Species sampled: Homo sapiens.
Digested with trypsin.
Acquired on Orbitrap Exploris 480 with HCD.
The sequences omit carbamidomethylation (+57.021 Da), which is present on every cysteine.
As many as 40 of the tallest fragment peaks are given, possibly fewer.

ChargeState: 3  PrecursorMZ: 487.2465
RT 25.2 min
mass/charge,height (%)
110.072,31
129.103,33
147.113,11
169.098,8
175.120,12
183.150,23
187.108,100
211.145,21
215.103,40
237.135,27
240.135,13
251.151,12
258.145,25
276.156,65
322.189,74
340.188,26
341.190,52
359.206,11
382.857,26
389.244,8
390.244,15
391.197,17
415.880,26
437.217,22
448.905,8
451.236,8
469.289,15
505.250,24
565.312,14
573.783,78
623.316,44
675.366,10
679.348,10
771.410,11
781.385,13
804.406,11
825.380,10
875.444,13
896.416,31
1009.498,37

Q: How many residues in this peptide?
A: 12 residues long.

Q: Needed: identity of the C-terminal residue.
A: R, arginine.

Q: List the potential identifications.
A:
#1 DVVHLDSEKDFR 99%

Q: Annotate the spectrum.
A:
187.108,a2
573.783,y9(2+)
322.189,y2
623.316,y10(2+)
215.103,b2
1009.498,y8
110.072,imm H
896.416,y7
237.135,internal-VH
382.857,y9(3+)
415.880,y10(3+)
258.145,internal-EK
505.250,y8(2+)
437.217,y3
391.197,y6(2+)
565.312,y4
240.135,internal-EK-H2O
781.385,y6
251.151,internal-HL
175.120,y1
679.348,b6
451.236,b4
448.905,y11(3+)